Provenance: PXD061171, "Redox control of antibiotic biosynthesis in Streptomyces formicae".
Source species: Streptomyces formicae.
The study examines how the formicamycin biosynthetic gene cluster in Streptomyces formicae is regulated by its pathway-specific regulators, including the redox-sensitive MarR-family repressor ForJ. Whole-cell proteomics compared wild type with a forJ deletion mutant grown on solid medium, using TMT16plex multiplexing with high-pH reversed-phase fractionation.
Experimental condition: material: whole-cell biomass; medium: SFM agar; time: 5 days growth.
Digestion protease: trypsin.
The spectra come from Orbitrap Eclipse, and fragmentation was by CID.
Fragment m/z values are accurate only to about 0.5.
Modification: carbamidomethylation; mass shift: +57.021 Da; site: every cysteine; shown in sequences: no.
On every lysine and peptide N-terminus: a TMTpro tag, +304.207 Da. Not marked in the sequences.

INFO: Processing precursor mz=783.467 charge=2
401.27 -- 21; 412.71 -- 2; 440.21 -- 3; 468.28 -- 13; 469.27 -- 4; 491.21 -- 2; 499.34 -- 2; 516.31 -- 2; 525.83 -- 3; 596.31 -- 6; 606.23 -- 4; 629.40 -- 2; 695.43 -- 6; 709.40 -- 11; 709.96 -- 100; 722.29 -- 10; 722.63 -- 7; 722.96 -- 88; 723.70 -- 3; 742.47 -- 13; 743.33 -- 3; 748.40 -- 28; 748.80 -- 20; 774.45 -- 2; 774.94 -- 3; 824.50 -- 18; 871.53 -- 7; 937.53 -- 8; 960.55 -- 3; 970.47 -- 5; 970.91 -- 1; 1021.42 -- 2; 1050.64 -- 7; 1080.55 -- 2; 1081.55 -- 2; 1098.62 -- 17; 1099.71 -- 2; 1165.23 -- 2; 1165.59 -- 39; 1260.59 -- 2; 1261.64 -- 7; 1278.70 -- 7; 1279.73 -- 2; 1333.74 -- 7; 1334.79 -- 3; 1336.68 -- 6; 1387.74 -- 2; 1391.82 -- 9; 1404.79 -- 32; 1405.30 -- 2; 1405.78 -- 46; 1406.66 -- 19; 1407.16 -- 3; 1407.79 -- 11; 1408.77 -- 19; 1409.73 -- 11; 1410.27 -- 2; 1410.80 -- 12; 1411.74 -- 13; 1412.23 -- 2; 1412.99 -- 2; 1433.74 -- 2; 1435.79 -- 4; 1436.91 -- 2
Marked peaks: 401.27 (y3+), 516.31 (y4+), 629.40 (y5+), 742.47 (y6+), 871.53 (y7+), 970.47 (y8+), 1098.62 (y9+), 468.28 (b1+), 596.31 (b2+), 695.43 (b3+), 824.50 (b4+), 937.53 (b5+), 1050.64 (b6+), 1165.59 (b7+), 1278.70 (b8+), 1391.82 (b9+), 1080.55 (y9-H2O+), 1081.55 (y9-NH3+), 1261.64 (b8-NH3+), 440.21 (a1+), 774.45 (p-H2O++), 469.27 (b1+ M+1), 743.33 (y6+ M+1), 1099.71 (y9+ M+1), 1279.73 (b8+ M+1)
Top candidate: YQVELLDLIR (prob. 0.99)
Mods: only the fixed ones
Explained intensity: 30%
Cleavages seen: 9 of 9
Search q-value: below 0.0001
Measured neutral mass: 1564.919 Da
Order not fixed by the main ion series: none